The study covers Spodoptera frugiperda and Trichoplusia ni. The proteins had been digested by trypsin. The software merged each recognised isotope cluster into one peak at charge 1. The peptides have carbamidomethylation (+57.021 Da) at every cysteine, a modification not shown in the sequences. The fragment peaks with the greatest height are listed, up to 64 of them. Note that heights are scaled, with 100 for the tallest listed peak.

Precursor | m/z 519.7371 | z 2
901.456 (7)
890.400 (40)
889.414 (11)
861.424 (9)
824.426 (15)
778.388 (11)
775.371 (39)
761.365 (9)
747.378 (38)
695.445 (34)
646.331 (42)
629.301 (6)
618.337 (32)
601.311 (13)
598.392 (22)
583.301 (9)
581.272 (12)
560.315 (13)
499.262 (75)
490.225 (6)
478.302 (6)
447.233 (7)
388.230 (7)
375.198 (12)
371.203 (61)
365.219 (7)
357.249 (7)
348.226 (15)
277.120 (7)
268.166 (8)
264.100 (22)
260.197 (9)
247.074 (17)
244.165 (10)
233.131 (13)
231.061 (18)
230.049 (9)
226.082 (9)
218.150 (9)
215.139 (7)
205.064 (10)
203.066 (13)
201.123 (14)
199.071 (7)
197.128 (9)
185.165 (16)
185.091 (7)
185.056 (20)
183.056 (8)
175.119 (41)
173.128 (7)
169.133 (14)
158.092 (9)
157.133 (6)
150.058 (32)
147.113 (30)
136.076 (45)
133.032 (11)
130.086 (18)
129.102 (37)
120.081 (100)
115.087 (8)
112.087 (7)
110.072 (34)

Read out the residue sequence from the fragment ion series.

The precursor ion (m/z 519.7371, charge 2+) has a neutral mass of 1037.460 Da.

We read the b series from the N-terminus, starting from a proton (1.007):
b? 371.203: +370.196 = an unread stretch
b? 499.262: +128.059 = Q
b? 646.331: +147.069 = F
b? 775.371: +129.040 = E
b? 889.414: +114.043 = N
What is left from the last b ion to MH+ less water: 131.04 = M

Sequence with mass gaps: [370.196 Da]QFENM.

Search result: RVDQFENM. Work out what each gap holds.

RVD weighs 370.196, for the gap of 370.196.
Total: 1037.460 Da calculated, 1037.460 Da from the precursor.

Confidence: very high, 99%
Ions assigned:
  150.06 y1 +M
  264.10 y2 +N
  371.20 b3 +RVD
  499.26 b4 +Q
  646.33 b5 +F
  775.37 b6 +E
  889.41 b7 +N
  247.07 y2-17
  629.30 b5-17
  618.34 a5
  747.38 a6
  861.42 a7
  490.23 VDQF internal
  112.09 imm. R-17
  120.08 imm. F